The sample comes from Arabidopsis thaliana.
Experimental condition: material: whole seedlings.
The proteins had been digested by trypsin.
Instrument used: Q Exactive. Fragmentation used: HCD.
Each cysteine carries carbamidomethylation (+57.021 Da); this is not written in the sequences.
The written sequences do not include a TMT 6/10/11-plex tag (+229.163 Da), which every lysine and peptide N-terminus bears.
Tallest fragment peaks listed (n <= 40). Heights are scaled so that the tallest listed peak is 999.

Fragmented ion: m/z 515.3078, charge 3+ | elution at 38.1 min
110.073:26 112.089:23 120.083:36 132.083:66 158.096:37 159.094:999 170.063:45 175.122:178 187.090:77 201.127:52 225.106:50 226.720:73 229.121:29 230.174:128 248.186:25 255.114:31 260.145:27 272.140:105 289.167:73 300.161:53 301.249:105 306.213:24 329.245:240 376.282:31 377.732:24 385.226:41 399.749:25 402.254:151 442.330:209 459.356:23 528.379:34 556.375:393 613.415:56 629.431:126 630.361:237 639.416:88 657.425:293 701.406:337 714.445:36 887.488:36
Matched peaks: Imm-W = 159.094 | b3 = 556.375 | y6 = 701.406 | b4 = 657.425 | b1 = 329.245 | b2 = 442.330 | y1 = 175.122 | y3 = 402.254 | intact tag = 230.174 | a4 = 629.431 | a1 = 301.249 | y2-17 = 272.140 | b4-18 = 639.416 | y2 = 289.167 | internal ADI = 300.161 | internal DI-28 = 201.127 | y3-17 = 385.226 | y1-17 = 158.096 | y7 = 887.488 | a3 = 528.379 | internal DI = 229.121 | Imm-R-17 = 112.089
Matches: {"VINTWADIINR": "high, 99%"}
PTMs: only the fixed ones; Molecular formula: C67[13C]4H115N18[15N]O19; Monoisotopic mass: 1542.8721 Da; Mass error: +19.1 ppm; Protein: Photosystem II protein D1 (psbA, P83755); Protein positions: 313-323; Protein's organism: Arabidopsis thaliana; Neutral mass: 1542.902 Da